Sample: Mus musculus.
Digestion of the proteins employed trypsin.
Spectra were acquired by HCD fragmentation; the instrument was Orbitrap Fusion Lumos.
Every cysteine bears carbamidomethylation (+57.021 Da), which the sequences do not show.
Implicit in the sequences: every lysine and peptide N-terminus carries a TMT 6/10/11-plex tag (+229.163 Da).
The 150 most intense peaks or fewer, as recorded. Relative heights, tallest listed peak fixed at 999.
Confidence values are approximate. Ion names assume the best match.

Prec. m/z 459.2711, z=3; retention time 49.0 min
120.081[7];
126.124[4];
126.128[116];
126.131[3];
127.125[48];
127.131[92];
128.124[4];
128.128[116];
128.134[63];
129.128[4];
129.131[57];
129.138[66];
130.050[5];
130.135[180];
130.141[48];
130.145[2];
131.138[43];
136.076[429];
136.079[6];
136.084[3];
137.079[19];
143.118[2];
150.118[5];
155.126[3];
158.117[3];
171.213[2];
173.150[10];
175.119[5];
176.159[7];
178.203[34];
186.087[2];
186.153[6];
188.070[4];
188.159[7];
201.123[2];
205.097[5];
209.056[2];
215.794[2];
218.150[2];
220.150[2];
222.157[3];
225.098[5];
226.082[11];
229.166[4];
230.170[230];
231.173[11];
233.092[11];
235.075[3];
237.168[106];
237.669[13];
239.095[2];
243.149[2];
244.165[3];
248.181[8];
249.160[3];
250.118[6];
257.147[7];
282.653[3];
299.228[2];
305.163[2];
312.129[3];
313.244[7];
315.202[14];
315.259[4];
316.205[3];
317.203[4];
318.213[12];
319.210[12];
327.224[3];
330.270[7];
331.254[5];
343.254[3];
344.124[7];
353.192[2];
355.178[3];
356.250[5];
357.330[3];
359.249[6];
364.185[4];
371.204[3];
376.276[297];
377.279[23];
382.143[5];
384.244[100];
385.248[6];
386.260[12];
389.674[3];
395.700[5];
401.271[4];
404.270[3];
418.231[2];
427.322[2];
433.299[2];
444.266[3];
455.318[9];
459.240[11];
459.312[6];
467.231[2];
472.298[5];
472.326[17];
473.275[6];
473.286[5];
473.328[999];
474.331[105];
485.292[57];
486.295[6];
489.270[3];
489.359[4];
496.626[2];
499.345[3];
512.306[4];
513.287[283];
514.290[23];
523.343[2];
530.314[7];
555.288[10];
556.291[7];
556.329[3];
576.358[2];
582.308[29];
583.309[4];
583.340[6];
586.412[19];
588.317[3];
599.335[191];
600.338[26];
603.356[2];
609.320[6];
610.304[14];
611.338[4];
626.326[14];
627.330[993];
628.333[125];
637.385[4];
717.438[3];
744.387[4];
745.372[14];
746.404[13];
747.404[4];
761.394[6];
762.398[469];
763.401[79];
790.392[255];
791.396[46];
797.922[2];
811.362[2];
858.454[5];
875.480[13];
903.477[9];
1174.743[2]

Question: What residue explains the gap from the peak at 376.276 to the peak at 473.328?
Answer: The residue mass of proline (P) is 97.053, which matches the gap of 97.052.

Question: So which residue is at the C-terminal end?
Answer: K = lysine.

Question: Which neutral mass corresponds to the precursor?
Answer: Result 1374.791 Da; calc: (m/z − 1.00728) × 3.

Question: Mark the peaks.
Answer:
| m/z | ion |
|---|---|
| 376.276 | y(1) |
| 473.328 | y(2) |
| 237.168 | y(2)²⁺ |
| 586.412 | y(3) |
| 327.224 | b(1) |
| 384.244 | b(2) |
| 513.287 | b(3) |
| 627.330 | b(4) |
| 790.392 | b(5) |
| 903.477 | b(6) |
| 359.249 | y(1)-NH3 |
| 455.318 | y(2)-H2O |
| 609.320 | b(4)-H2O |
| 610.304 | b(4)-NH3 |
| 299.228 | a(1) |
| 356.250 | a(2) |
| 485.292 | a(3) |
| 599.335 | a(4) |
| 762.398 | a(5) |
| 875.480 | a(6) |
| 136.076 | immonium Y |
| 230.170 | intact tag |
| 126.124 | reporter |
| 126.128 | reporter |
| 126.131 | reporter |
| 127.125 | reporter |
| 127.131 | reporter |
| 128.124 | reporter |
| 128.128 | reporter |
| 128.134 | reporter |
| 129.128 | reporter |
| 129.131 | reporter |
| 129.138 | reporter |
| 130.135 | reporter |
| 130.141 | reporter |
| 130.145 | reporter |
| 131.138 | reporter |
| 137.079 | immonium Y isotope |
| 231.173 | intact tag isotope |
| 237.669 | y(2)²⁺ isotope |
| 377.279 | y(1) isotope |
| 385.248 | b(2) isotope |
| 474.331 | y(2) isotope |
| 486.295 | a(3) isotope |
| 514.290 | b(3) isotope |
| 600.338 | a(4) isotope |
| 628.333 | b(4) isotope |
| 763.401 | a(5) isotope |
| 791.396 | b(5) isotope |

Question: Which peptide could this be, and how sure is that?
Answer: PGENYLPK - 0.90

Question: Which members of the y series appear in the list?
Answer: y1, y2 and y3.

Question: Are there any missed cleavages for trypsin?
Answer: No, none.